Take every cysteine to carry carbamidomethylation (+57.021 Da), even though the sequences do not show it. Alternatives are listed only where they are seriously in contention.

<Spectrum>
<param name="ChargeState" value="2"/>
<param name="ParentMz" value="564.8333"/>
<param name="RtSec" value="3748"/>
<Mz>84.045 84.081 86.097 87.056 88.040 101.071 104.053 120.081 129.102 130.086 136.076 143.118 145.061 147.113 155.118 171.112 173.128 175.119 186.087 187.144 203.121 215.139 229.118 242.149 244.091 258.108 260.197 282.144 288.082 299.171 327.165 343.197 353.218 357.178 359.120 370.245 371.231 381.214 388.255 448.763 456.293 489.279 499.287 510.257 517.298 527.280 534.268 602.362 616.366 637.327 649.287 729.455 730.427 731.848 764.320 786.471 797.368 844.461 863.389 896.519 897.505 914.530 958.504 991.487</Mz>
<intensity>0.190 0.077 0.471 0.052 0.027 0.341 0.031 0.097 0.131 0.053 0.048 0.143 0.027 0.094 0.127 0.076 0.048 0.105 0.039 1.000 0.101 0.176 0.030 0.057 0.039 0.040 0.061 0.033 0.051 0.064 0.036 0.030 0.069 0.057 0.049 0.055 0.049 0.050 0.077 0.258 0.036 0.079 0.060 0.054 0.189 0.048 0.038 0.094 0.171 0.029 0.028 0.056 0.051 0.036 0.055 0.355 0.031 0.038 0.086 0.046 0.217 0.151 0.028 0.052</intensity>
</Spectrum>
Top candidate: TLQGLVEQIK
Chance of being right: 0.99
Modifications: none
Elemental formula: C50H89N13O16
Monoisotopic mass: 1127.6550 Da
Mass error: -2.6 ppm
Bond coverage: 8 of 9
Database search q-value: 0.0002
From protein: NADH-quinone oxidoreductase subunit J (ndhG, D8DWN6)
Location: 80-89
Organism: Segatella baroniae
Observed mass: 1127.652 Da
Residues the ladder does not order: T1-L2
Peaks accounted for:
immonium E-18 84.045
immonium K-17 84.081
immonium L/I 86.097
immonium Q 101.071
y1-18 129.102
y1-17 130.086
internal GL-28 143.118
y1 147.113
internal GL 171.112
internal QG 186.087
a2 187.144
b2 215.139
internal VE 229.118
internal LQ 242.149
internal EQ 258.108
y2 260.197
internal LQG 299.171
b3 343.197
internal VEQ 357.178
y3-18 370.245
y3-17 371.231
y3 388.255
y8-18^2 448.763
y4-18 499.287
y4 517.298
y5 616.366
y6 729.455
y7 786.471
y8-18 896.519
y8-17 897.505
y8 914.530
Further peaks fit a co-eluting peptide: VMDGDALKVDDMLDR, charge 3, m/z 564.93; its peaks: y1 175.119, y4 534.268, y6 764.320, y7 863.389, y8 991.487

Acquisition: The sample was obtained from Segatella baroniae B14. Sample conditions: strain: B14; material: cells; medium: M2-B. Cleaved with trypsin. Instrument: Q Exactive HF (fragmentation by HCD).